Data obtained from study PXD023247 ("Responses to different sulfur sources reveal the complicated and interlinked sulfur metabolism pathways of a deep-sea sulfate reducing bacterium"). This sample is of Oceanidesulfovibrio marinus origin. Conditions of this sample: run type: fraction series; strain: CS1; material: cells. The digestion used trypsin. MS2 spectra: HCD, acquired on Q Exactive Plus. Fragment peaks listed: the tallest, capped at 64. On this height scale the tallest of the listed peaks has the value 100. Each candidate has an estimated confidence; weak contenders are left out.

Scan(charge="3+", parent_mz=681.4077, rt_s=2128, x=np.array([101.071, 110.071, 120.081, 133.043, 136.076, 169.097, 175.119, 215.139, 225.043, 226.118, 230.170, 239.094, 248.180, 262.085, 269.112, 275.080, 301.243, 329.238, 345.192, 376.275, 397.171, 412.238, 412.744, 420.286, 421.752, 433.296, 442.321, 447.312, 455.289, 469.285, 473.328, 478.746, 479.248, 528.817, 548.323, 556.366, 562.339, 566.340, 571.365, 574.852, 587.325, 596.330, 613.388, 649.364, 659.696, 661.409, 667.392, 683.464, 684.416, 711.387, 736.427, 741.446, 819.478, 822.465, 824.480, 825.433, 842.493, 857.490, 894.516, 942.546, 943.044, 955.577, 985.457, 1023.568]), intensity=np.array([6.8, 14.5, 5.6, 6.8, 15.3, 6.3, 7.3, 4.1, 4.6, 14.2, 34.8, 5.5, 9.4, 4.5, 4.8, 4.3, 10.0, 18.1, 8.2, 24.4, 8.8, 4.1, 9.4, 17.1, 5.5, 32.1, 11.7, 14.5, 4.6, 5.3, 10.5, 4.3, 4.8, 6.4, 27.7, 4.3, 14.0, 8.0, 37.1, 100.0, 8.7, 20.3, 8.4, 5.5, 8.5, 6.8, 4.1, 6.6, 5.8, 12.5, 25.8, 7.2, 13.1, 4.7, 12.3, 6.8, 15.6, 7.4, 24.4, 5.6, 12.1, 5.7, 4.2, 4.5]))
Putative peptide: [TMT6plex]-VIEPPEPPDRPLPK[TMT6plex]
Chance of being right: 99%
Monoisotopic mass: 2041.1978 Da | Backbone bonds with an ion: 8 of 13 | From protein: Type IV pilus secretin PilQ (pilQ, A0A6P1ZIH4) | Protein positions: 63-76 | Taxon: Oceanidesulfovibrio marinus | Measured neutral mass: 2041.201 Da | Order not shown by the fragments: P4-E6, P7-D9, P11-L12
What each peak is: [(230.170, "whole tag"), (301.243, "a1+"), (329.238, "b1+"), (376.275, "y1+"), (420.286, "y5++"), (442.321, "b2+"), (469.285, "y6-NH3++"), (473.328, "y2+"), (566.340, "y8-NH3++"), (571.365, "b3+"), (574.852, "y8++"), (683.464, "y4+"), (736.427, "y11++"), (857.490, "y13++"), (894.516, "b6+")]